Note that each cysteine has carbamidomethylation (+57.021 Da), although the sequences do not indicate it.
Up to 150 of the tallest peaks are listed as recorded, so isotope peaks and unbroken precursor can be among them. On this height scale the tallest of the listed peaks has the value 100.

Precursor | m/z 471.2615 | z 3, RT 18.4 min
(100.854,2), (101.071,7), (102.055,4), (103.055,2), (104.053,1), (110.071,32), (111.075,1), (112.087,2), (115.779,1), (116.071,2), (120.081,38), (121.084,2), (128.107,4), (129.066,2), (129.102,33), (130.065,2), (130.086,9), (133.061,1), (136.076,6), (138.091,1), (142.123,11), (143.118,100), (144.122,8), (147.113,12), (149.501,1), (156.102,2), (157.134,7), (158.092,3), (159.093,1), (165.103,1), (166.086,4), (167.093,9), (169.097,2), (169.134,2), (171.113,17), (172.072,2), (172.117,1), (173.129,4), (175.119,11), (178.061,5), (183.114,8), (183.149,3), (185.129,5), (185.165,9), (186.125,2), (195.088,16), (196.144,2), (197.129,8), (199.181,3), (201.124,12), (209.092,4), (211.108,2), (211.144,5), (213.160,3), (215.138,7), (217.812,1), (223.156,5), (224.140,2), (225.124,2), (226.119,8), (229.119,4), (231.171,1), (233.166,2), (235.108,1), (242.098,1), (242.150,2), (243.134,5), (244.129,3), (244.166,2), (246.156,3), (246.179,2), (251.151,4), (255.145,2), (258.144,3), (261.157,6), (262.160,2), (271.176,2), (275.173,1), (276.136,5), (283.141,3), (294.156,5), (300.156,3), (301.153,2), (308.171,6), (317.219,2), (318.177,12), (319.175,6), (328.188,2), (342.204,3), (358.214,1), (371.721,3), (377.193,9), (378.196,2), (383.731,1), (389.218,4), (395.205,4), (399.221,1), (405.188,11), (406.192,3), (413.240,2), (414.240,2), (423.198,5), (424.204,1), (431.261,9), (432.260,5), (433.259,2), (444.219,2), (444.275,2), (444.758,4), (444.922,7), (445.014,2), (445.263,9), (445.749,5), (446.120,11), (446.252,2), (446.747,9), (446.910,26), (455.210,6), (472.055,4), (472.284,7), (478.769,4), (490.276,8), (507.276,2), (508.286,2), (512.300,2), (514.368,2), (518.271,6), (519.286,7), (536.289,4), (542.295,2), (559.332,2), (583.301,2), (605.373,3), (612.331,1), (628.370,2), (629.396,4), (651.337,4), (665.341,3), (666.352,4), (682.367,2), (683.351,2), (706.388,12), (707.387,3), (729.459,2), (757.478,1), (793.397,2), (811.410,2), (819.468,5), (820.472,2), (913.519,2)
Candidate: GIEVGHIFQLGNK
P(correct): 99%
Precursor error: +0.5 ppm | Matched intensity: 44% | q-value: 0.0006 | Stretches of unproven order: G1-I2, F8-Q9
Annotated peaks:
* 101.071 = immonium Q
* 102.055 = immonium E
* 110.071 = immonium H
* 111.075 = immonium H 13C
* 120.081 = immonium F
* 121.084 = immonium F 13C
* 129.102 = y1-H2O
* 130.086 = y1-NH3
* 143.118 = a2
* 144.122 = a2 13C
* 147.113 = y1
* 171.113 = b2
* 172.117 = b2 13C
* 244.129 = y2-NH3
* 261.157 = y2
* 262.160 = y2 13C
* 294.156 = internal VGH
* 300.156 = b3
* 301.153 = y3-NH3
* 308.171 = internal GHI
* 318.177 = y3
* 342.204 = internal IEV
* 389.218 = internal IFQ
* 399.221 = b4
* 423.198 = internal EVGH
* 424.204 = internal EVGH 13C
* 431.261 = y4
* 432.260 = y4 13C
* 478.769 = y8++
* 507.276 = y9++
* 542.295 = y5-NH3
* 612.331 = y11-H2O++
* 706.388 = b7
* 707.387 = b7 13C
* 819.468 = y7
* 820.472 = y7 13C

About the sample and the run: Protein cleavage by trypsin. Instrument used: Q Exactive. Fragmentation used: HCD.